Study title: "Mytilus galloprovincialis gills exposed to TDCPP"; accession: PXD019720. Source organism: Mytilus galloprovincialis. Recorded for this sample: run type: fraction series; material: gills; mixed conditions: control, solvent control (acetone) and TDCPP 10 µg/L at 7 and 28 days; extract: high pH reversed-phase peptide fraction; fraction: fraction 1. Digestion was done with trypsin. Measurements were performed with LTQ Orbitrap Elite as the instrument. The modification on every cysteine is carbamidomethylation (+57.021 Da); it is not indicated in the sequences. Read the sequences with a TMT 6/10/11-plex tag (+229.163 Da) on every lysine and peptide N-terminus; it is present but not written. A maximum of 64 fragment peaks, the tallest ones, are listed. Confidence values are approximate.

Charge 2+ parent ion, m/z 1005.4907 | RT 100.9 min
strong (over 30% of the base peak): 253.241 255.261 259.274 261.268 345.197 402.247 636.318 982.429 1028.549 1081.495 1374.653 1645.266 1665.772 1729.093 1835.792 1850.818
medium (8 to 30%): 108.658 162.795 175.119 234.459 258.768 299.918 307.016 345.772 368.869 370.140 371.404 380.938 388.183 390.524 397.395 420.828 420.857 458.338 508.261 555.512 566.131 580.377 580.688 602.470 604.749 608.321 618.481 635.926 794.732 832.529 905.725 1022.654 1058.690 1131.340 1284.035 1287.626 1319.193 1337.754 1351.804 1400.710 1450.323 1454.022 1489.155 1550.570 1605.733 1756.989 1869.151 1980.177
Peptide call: DYQSSGDVQNAVDQVR [very high]
Elemental formula: C80[13C]4H133N24[15N]O32; Backbone bonds with an ion: 8 of 15; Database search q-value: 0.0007; Order not fixed by the main ion series: S5-D7, Q9-D13, Q14-V15
Labelled peaks: 175.119 y1 | 345.197 b1 | 402.247 y3 | 508.261 b2 | 608.321 a3 | 636.318 b3 | 982.429 b7 | 1028.549 y9 | 1081.495 b8 | 1287.626 y12 | 1374.653 y13 | 1665.772 y15